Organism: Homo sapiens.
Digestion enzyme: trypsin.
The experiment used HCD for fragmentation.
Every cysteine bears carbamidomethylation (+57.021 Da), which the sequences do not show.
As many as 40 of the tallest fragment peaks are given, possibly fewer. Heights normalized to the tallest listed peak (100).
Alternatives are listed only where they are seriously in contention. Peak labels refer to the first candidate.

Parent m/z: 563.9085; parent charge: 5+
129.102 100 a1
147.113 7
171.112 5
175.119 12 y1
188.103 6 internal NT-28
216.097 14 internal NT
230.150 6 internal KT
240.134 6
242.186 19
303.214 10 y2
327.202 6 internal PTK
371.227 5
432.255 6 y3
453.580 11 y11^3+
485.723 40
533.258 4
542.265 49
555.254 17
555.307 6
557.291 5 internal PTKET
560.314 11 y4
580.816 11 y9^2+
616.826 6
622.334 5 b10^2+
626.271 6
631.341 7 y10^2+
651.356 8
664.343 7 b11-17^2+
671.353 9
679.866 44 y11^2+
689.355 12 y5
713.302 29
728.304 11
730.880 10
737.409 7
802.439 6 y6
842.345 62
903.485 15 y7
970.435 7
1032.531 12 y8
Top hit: [+43.0058]-LKKTETQEKNTLPTKETIEQEKR [98%]
PTMs: carbamylation on the N-terminus
Monoisotopic mass: 2814.5087 Da
Precursor error: -0.9 ppm
Matched intensity: 49%
From protein: Thymosin beta-10 (TMSB10, P63313)
Organism: Homo sapiens
Observed mass: 2814.506 Da